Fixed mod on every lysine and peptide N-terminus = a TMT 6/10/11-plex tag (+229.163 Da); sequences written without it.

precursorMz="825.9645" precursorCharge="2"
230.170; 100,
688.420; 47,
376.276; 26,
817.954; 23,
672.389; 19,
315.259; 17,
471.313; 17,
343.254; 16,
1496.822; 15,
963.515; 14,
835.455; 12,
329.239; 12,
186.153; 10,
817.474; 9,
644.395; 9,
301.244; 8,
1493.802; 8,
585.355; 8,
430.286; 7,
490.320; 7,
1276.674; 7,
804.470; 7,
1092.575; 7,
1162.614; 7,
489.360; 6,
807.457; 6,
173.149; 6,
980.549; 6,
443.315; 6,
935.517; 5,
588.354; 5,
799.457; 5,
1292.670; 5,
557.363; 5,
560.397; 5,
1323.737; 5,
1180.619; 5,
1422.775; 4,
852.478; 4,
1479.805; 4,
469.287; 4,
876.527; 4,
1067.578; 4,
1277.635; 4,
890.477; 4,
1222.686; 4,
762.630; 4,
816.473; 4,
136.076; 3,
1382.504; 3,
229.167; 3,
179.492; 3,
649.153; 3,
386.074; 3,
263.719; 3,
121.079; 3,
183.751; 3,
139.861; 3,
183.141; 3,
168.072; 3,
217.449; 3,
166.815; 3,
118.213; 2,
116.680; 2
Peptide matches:
* LQNSYQPTNK - secure, 99%
Chemical formula: C67[13C]8H121N17[15N]2O22 | Mass error: +0.1 ppm | Intensity explained: 59% | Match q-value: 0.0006 | From protein: Probable ATP-dependent RNA helicase DDX46 (DDX46, A0A8C0S2X4) | Position in protein: 1017-1026 | Protein's organism: Canis lupus | Precursor neutral mass: 1649.914 Da | Residues the ladder does not order: P7-T8
Peak annotations:
- 376.276: y1+
- 490.320: y2+
- 688.420: y4+
- 816.473: y5+
- 1180.619: y8+
- 343.254: b1+
- 471.313: b2+
- 585.355: b3+
- 672.389: b4+
- 835.455: b5+
- 963.515: b6+
- 799.457: y5-NH3+
- 1162.614: y8-H2O+
- 315.259: a1+
- 443.315: a2+
- 557.363: a3+
- 644.395: a4+
- 807.457: a5+
- 935.517: a6+
- 136.076: Y immonium
- 230.170: tag ion

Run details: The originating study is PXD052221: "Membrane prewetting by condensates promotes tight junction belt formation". Biological source: Canis lupus familiaris. Conditions of this sample: strain: MDCK-II. The peptides result from digestion with trypsin. Spectrometer: Orbitrap Fusion Lumos.